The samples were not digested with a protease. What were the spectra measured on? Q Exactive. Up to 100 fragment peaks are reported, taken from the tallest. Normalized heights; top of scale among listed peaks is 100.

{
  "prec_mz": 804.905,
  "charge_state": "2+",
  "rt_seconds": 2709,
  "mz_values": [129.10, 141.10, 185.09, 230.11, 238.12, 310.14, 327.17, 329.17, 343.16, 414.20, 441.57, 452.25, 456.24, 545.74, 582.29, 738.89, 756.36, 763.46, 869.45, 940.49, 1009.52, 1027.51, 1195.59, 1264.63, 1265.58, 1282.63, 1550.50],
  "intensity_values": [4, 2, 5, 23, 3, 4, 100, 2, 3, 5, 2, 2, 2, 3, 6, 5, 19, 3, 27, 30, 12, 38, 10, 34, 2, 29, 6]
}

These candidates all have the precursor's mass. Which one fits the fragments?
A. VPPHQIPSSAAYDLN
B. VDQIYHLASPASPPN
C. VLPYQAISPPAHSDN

VDQIYHLASPASPPN (B). Matches (b and y ions) = 1 for A, 13 for B and 1 for C.

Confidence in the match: near certain, 99%
Identified fragments:
int. SP: 185.09
y2: 230.11
y3-NH3: 310.14
y3: 327.17
b3: 343.16
y4: 414.20
b4: 456.24
y6: 582.29
b14++: 738.89
b6: 756.36
b7: 869.45
b8: 940.49
b9-H2O: 1009.52
b9: 1027.51
b11: 1195.59
b12-H2O: 1264.63
b12: 1282.63